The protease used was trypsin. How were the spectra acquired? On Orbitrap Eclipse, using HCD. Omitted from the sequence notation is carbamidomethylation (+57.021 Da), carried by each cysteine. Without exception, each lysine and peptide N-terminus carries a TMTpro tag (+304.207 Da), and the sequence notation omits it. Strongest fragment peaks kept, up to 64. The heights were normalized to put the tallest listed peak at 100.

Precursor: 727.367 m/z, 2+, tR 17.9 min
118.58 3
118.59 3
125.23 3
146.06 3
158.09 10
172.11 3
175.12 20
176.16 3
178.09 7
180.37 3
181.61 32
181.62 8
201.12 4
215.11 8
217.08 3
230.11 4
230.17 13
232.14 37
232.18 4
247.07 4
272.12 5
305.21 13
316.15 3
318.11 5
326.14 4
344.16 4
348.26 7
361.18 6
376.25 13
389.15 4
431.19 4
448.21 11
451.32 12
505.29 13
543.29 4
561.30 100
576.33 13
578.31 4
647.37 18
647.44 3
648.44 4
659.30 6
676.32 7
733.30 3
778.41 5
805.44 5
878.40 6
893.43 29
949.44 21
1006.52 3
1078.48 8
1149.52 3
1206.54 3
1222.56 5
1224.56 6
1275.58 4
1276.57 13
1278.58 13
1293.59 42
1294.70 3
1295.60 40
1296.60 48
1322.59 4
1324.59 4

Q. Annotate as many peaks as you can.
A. y1 175.12 | y2 232.14 | y3 361.18 | y4 448.21 | y5 561.30 | y6 676.32 | y8 878.40 | y9 949.44 | y10 1078.48 | b1 376.25 | b2 505.29 | b3 576.33 | b4 647.37 | b5 778.41 | b6 893.43 | b7 1006.52 | y1-NH3 158.09 | y2-NH3 215.11 | y3-NH3 344.16 | y4-NH3 431.19 | y5-H2O 543.29 | y6-NH3 659.30 | a1 348.26 | internal IS 201.12 | internal SE 217.08 | internal MD 247.07 | internal EAA 272.12 | internal DIS 316.15 | internal AMD 318.11 | internal AAMD 389.15 | intact tag 305.21

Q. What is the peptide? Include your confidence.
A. AEAAMDISEGR (0.99)

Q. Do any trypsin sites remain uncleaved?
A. None present.